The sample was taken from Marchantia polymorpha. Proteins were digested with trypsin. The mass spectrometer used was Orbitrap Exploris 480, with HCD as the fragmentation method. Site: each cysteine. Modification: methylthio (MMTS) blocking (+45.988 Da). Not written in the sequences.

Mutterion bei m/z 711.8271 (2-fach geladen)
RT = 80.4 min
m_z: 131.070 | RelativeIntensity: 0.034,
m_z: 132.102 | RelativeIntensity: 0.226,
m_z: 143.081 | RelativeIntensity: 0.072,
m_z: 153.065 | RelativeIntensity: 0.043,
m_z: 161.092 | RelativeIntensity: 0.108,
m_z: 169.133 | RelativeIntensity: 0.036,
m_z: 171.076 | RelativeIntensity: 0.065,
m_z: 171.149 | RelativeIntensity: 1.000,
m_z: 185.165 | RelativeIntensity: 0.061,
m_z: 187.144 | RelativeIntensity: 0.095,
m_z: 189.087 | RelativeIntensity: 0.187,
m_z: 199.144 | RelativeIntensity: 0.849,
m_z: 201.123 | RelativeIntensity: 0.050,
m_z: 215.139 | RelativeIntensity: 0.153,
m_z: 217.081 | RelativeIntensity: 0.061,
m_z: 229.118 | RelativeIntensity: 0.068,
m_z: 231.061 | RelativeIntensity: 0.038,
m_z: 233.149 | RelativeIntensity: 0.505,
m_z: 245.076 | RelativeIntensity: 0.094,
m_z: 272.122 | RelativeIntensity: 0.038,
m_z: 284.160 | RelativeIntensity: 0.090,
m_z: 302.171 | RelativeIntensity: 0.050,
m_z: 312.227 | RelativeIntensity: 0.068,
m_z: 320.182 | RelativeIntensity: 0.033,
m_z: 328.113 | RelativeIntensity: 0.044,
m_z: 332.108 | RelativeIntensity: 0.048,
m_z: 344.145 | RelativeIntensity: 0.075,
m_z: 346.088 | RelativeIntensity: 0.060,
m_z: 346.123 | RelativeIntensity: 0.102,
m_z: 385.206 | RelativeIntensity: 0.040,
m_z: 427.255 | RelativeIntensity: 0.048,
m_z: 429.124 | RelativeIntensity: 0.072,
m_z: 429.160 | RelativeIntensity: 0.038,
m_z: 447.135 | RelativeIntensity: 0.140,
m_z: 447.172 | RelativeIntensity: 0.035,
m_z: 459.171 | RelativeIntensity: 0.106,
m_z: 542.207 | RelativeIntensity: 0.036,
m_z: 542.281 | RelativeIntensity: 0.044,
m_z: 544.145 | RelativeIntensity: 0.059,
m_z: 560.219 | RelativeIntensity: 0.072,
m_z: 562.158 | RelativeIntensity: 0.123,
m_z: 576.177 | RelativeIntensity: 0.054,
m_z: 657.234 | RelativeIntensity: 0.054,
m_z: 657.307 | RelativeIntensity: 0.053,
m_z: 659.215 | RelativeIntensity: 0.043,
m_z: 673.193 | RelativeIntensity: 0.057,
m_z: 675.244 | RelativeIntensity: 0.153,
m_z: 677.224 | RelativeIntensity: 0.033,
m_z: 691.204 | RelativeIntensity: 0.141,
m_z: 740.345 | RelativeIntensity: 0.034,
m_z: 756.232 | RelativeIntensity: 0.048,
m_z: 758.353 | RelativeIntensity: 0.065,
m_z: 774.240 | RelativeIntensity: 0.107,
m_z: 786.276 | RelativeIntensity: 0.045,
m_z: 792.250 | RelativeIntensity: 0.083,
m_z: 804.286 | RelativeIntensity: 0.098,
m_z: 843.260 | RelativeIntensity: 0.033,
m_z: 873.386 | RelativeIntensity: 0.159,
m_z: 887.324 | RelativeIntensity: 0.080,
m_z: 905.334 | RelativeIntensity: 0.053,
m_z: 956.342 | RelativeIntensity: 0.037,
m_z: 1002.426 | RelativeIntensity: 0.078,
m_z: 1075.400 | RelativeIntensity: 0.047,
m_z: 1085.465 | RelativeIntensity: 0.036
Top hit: VVIDDDTDETSTL (confidence 99%)
Modifications: none; Elemental formula: C58H95N13O28; Calculated monoisotopic mass: 1421.6409 Da; Precursor error: -0.9 ppm; Backbone bonds with an ion: 11 of 12; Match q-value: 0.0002; From protein: Uncharacterized protein (AXG93_1823s1020, A0A176VWK6); Location: 1760-1772; Taxon: Marchantia polymorpha; Neutral mass: 1421.640 Da; Termini: one end was not made by the enzyme; Order taken from the database: none
Peak assignments: y1 +L = 132.102, y2 +T = 233.149, y3 +S = 320.182, b2 +VV = 199.144, b3 +I = 312.227, b4 +D = 427.255, b5 +D = 542.281, b6 +D = 657.307, b7 +T = 758.353, b8 +D = 873.386, b9 +E = 1002.426, y2-H2O = 215.139, y3-H2O = 302.171, b7-H2O = 740.345, b10-H2O = 1085.465, a2 = 171.149, int TS-CO = 161.092, int TS-H2O = 171.076, int TS = 189.087, int ID-CO = 201.123, int DT = 217.081, int ID = 229.118, int DD = 231.061, int DE = 245.076, int TDE-H2O = 328.113, int DDT = 332.108, int IDD = 344.145, int DDD = 346.088, int TDE = 346.123, int DDDT = 447.135, int TDET = 447.172, int IDDD = 459.171